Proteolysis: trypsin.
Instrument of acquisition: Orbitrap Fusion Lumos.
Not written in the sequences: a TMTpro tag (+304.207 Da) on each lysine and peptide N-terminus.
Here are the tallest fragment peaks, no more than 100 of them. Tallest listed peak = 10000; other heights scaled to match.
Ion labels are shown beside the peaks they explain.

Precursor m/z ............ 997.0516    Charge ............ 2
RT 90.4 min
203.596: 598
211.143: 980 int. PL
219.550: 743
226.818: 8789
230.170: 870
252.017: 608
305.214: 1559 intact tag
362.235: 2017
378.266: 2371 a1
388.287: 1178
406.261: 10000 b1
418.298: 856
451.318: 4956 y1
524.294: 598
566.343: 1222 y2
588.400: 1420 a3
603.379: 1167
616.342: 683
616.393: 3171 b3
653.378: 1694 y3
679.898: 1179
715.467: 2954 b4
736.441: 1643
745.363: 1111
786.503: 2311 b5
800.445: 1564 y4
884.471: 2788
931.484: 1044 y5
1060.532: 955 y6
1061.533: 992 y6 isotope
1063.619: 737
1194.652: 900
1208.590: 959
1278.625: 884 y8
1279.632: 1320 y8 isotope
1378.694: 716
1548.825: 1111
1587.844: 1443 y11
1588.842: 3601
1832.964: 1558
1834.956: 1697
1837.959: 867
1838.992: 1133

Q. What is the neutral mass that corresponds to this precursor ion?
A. 1992.089 Da, where the mass equals 2 times (m/z − 1.00728).

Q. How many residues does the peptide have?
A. Length: 12 residues.

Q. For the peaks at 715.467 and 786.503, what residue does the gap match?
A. gap=71.036; residue=alanine (A); residue mass=71.037

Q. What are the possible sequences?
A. TPLVAFEMFSDK
ID confidence: 99%

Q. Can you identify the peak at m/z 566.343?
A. You are looking at y2 at m/z 566.343, which corresponds to the last 2 residues (DK), charge 1+.

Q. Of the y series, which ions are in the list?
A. y1, y2, y3, y4, y5, y6, y8 and y11.

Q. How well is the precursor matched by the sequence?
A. Theoretical m/z 997.0516; mass error 0.0 ppm.